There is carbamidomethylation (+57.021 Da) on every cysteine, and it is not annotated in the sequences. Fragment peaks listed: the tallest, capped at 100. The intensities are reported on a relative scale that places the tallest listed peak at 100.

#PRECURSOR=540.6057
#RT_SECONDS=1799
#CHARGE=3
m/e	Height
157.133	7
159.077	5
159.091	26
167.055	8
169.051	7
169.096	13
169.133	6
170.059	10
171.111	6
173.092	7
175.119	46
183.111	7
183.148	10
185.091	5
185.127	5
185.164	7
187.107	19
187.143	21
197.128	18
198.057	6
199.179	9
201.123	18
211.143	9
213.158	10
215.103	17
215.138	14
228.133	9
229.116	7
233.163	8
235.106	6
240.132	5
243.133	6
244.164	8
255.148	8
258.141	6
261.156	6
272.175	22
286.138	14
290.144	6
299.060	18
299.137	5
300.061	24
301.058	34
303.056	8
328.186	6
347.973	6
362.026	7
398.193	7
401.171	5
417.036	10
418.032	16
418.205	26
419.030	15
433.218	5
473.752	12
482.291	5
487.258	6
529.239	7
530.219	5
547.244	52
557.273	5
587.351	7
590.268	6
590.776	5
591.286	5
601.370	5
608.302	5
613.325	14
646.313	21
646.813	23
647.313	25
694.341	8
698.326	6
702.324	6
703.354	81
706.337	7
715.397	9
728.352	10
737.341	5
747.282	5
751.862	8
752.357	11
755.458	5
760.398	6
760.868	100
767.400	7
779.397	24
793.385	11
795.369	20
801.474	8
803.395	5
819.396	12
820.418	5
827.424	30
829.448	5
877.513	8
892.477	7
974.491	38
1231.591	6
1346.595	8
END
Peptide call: VDLLRDDFVEQDR, confident
Formula: C69H110N20O25
Mass error: +0.1 ppm
Explained intensity: 44%
Cleavages seen: 10 of 12
Cleavage: one end was not made by the enzyme
Fragment matches: y1 175.119, a2 187.107, internal DL-CO 201.123, b2 215.103, internal DL 229.116, y2 290.144, b3 328.186, y3 418.205, y4-H2O 529.239, y4-NH3 530.219, y4 547.244, y9++ 590.268, y5 646.313, y10++ 646.813, y10++ isotope 647.313, y11++ 703.354, y12-H2O++ 751.862, y12-NH3++ 752.357, y12++ 760.868, y6 793.385, b7 827.424, b8 974.491

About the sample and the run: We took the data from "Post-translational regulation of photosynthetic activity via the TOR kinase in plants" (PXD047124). Species sampled: Nicotiana benthamiana. Experimental condition: material: leaf; treatment: biotin labelling; time: 30 min; extract: streptavidin enrichment of biotinylated proteins. The protein sample was treated with trypsin for digestion. Mass spectrometer Q Exactive, fragmentation HCD.